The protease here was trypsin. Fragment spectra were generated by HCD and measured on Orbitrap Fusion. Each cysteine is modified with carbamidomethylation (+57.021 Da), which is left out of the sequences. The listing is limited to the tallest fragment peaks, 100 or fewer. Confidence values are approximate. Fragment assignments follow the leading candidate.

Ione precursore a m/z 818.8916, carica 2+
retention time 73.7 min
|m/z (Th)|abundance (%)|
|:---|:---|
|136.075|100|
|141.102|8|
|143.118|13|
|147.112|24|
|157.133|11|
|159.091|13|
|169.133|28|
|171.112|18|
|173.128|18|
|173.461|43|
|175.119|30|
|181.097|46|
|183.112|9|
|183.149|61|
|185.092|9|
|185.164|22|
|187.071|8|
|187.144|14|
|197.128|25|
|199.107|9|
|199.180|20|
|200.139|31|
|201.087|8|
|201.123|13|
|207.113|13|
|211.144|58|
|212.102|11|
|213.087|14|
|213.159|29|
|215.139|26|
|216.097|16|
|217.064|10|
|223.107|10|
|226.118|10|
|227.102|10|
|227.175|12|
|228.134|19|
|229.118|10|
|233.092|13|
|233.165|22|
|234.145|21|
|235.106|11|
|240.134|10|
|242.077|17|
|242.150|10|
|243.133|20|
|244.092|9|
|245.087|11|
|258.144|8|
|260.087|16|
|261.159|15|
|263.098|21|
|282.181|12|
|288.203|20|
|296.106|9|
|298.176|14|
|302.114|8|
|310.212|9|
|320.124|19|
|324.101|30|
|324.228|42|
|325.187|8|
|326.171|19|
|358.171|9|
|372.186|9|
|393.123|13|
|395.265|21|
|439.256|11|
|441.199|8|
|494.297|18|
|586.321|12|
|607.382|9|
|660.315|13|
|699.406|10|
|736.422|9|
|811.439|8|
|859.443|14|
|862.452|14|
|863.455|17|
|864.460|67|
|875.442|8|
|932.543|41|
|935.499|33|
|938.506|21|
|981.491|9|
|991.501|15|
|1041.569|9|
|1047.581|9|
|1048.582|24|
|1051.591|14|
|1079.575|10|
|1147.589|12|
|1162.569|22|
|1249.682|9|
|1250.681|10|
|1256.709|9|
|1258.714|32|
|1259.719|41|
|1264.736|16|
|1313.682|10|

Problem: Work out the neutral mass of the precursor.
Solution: Taking the proton mass 1.00728 off the m/z and then multiplying by 2 gives 1635.769 Da.

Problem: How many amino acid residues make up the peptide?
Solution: Its length is 13 residues.

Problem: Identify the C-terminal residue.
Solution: K = lysine.

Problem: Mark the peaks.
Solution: 136.075 is imm Y | 147.112 is y1 | 234.145 is y2 | 296.106 is a2 | 324.101 is b2 | 393.123 is b3-H2O | 494.297 is y4 | 607.382 is y5 | 736.422 is y6 | 932.543 is y8 | 1079.575 is y9 | 1249.682 is y11-CH4SO | 1250.681 is y11-CH4SO 13C | 1313.682 is y11

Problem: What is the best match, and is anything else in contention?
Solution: YCSFM(+15.99)PVEIFLSK (confidence 99%)